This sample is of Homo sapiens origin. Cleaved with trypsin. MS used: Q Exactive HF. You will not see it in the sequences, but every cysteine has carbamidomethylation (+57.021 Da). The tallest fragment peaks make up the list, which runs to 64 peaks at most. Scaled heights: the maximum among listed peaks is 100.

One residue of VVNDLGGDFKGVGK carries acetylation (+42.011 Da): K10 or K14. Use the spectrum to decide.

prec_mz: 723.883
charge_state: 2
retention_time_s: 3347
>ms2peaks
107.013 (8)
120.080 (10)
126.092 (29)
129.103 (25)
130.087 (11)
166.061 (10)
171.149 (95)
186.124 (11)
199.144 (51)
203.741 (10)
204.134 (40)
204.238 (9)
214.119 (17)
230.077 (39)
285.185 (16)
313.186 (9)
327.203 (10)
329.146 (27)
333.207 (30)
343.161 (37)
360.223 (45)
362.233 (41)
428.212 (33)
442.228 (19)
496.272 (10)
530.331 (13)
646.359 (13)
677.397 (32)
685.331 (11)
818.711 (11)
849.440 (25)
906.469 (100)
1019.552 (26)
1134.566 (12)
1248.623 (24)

Modified at K10: VVNDLGGDFK[Acetyl]GVGK. Compatible with y2 at 204.134 and y4 at 360.223: K10. Not compatible: K14.

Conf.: 0.99
Fragment assignments:
- F immonium, 120.080
- K(ac)-17 immonium, 126.092
- y1-18, 129.103
- y1-17, 130.087
- a2, 171.149
- y2-18, 186.124
- b2, 199.144
- y2, 204.134
- VN internal, 214.119
- ND internal, 230.077
- b3, 313.186
- K[Acetyl]GV internal, 327.203
- VND internal, 329.146
- NDL internal, 343.161
- y4, 360.223
- b4, 428.212
- VNDL internal, 442.228
- y5, 530.331
- y6, 677.397
- y8, 849.440
- y9, 906.469
- y10, 1019.552
- y11, 1134.566
- y12, 1248.623